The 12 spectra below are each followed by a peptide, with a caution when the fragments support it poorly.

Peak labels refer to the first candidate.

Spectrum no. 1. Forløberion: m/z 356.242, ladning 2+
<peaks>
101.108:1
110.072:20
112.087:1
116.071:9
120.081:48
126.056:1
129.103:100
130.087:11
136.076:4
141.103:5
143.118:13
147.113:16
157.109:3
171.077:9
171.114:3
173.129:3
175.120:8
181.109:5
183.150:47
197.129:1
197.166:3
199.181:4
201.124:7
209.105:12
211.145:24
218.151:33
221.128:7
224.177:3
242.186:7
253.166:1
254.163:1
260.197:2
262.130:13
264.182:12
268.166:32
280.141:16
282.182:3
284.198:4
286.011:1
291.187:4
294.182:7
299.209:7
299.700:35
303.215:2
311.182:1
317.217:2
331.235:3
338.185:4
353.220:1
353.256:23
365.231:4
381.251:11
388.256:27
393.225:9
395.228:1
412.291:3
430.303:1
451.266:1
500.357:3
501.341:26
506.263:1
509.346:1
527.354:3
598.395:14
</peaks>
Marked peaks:
y1 147.113
y2 260.197
y3 317.217
y4 430.303
y5 501.341
y6 598.395
y6 2+ 299.700
b2 211.145
b3 282.182
y1-H2O 129.103
y1-NH3 130.087
y2-H2O 242.186
y3-H2O 299.209
y4-H2O 412.291
y6-NH3 2+ 291.187
a2 183.150
int IGL 284.198
imm K 101.108
Proposed peptide: IPAIGLK
Match probability: 85%
Not ruled out: LPLGIKA 5%

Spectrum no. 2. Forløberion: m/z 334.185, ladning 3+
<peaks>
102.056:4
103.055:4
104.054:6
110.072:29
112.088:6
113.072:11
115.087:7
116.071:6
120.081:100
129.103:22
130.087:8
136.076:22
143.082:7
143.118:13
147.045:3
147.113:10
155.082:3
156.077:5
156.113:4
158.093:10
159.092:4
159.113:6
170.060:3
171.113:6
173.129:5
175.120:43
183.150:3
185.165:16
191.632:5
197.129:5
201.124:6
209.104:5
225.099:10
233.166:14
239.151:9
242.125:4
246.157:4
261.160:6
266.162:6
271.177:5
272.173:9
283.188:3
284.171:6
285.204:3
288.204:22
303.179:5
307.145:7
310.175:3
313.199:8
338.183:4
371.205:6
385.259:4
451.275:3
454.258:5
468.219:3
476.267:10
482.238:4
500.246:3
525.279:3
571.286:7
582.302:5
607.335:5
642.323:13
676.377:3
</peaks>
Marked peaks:
y1 175.120
y2 288.204
y4 476.267
b3 313.199
b5 525.279
b6 582.302
y1-NH3 158.093
y2-NH3 271.177
b2-NH3 239.151
b2-NH3 2+ 120.081
a3 285.204
imm M 104.054
imm R-NH3 112.088
Proposed peptide: VRGPDGMLR
Match probability: 75%
Not ruled out: another sequence or form 25%

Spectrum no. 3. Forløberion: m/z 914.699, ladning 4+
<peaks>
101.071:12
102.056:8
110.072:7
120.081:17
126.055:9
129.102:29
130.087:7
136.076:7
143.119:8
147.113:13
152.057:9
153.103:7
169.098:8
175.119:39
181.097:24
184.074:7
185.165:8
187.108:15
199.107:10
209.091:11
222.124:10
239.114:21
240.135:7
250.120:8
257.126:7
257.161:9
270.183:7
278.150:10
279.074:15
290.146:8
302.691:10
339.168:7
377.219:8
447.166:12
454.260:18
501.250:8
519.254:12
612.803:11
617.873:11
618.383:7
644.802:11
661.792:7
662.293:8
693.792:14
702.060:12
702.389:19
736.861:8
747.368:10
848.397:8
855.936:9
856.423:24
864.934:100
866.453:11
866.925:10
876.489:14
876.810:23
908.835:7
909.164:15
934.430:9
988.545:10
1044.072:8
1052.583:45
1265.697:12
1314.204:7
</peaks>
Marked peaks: no assignments
Proposed peptide: none found

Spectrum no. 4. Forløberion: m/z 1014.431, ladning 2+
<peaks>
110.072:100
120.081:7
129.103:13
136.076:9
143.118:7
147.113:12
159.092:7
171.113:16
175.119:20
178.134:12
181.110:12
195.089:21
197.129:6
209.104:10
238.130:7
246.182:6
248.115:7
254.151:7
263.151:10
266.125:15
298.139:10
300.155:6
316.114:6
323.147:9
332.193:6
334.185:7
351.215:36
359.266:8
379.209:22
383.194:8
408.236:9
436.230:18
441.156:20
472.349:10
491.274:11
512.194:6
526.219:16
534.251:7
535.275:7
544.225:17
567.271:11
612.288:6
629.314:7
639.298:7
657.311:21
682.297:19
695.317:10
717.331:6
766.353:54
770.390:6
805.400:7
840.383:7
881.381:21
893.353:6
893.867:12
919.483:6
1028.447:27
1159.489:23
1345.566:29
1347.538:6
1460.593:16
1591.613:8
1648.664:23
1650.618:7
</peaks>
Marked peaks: no assignments
Proposed peptide: none found

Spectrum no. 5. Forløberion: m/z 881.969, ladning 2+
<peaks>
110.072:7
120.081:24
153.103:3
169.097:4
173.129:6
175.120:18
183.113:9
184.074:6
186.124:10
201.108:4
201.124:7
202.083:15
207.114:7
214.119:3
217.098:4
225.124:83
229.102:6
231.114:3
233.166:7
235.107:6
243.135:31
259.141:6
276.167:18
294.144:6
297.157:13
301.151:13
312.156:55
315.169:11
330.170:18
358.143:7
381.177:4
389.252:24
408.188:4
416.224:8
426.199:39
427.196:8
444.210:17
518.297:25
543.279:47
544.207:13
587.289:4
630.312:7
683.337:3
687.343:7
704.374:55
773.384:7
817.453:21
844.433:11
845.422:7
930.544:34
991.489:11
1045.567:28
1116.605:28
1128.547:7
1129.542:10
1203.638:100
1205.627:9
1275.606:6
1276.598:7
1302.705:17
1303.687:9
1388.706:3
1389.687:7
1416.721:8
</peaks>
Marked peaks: no assignments
Proposed peptide: unidentified

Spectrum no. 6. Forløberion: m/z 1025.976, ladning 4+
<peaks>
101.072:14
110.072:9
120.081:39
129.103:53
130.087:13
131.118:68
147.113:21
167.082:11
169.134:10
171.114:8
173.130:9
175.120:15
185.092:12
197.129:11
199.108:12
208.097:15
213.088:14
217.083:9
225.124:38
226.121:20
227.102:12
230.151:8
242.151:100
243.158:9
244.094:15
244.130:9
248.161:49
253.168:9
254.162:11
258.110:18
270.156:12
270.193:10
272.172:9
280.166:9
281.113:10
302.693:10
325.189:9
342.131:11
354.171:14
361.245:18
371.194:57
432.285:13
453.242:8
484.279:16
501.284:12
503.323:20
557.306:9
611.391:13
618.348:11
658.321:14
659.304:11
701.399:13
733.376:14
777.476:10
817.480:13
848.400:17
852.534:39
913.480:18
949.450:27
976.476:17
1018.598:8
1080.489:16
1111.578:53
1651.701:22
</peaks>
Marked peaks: no assignments
Proposed peptide: not identified

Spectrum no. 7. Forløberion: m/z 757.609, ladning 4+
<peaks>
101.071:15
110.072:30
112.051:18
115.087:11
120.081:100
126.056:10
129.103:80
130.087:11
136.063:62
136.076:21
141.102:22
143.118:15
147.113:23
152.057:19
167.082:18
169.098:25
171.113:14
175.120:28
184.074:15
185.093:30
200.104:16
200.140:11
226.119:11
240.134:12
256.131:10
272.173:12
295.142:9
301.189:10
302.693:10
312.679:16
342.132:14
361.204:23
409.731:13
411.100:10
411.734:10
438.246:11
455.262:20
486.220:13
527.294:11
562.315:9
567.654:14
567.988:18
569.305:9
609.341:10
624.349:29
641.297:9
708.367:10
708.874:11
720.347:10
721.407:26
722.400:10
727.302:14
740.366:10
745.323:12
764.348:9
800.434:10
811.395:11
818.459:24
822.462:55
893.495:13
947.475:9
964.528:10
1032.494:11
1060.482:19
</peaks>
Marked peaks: no assignments
Proposed peptide: unidentified

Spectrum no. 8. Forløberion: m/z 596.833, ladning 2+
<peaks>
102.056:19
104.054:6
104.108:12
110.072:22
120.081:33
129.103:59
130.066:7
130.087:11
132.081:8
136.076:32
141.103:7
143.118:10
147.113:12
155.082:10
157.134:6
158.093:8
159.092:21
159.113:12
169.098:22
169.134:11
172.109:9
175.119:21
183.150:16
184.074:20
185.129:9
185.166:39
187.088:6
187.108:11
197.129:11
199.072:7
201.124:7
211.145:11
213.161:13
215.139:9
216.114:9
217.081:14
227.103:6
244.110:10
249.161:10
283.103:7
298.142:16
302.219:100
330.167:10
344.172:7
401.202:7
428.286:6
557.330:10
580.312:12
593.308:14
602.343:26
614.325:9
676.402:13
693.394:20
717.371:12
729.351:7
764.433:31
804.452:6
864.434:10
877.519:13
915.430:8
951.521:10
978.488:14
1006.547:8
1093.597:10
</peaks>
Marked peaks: no assignments
Proposed peptide: no confident match

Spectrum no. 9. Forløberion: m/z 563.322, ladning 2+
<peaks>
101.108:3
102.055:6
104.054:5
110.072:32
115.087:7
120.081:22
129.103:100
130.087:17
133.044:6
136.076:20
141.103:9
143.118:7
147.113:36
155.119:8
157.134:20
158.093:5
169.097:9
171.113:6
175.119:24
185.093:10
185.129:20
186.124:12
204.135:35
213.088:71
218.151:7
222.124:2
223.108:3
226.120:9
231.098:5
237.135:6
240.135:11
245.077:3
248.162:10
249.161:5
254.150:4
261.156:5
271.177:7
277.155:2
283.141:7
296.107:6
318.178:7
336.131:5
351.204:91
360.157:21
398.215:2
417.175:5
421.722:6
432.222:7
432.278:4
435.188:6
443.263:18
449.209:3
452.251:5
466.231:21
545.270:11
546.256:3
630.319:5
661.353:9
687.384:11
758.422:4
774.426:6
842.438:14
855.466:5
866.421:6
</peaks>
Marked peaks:
y1 147.113
y4 432.278
y8 842.438
y8 2+ 421.722
b2 185.129
y1-H2O 129.103
y1-NH3 130.087
a2 157.134
imm K 101.108
imm H 110.072
Proposed peptide: LAVGDTHTALK
Match probability: 65%
Not ruled out: another sequence or form 35%

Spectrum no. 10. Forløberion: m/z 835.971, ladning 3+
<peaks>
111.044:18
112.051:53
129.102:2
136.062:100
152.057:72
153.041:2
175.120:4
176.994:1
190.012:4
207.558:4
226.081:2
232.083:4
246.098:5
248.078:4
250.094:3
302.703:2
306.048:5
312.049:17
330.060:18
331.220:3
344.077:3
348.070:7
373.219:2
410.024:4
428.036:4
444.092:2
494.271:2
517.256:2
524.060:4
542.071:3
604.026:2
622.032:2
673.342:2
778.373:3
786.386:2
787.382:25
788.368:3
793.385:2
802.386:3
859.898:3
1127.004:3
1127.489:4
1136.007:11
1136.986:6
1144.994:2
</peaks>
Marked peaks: no assignments
Proposed peptide: unassigned

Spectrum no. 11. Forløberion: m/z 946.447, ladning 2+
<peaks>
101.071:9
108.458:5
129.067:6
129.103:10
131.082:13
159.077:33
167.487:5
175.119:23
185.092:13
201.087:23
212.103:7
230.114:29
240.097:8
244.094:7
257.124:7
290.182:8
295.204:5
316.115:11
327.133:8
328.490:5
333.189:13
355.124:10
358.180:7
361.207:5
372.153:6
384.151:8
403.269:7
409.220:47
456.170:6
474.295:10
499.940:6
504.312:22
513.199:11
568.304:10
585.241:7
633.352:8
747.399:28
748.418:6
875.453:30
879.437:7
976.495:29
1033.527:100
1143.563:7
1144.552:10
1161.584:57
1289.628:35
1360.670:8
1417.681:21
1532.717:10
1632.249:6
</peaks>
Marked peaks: no assignments
Proposed peptide: no peptide assigned

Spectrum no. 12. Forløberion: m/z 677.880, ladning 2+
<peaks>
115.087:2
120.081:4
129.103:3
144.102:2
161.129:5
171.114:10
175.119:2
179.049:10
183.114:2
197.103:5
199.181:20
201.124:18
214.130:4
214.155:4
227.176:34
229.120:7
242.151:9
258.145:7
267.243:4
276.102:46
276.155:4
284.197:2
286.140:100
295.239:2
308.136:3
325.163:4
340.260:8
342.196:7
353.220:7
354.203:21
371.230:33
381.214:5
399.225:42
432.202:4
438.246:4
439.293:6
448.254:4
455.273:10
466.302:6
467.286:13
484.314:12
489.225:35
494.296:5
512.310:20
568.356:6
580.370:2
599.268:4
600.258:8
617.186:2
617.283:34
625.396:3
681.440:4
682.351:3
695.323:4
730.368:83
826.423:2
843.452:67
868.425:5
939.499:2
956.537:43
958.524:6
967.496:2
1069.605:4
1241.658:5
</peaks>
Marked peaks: no assignments
Proposed peptide: no confident match

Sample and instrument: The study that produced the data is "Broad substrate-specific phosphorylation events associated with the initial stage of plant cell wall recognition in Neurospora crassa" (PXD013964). The sample comes from Neurospora crassa. The digesting enzyme was trypsin. Instrument | Q Exactive.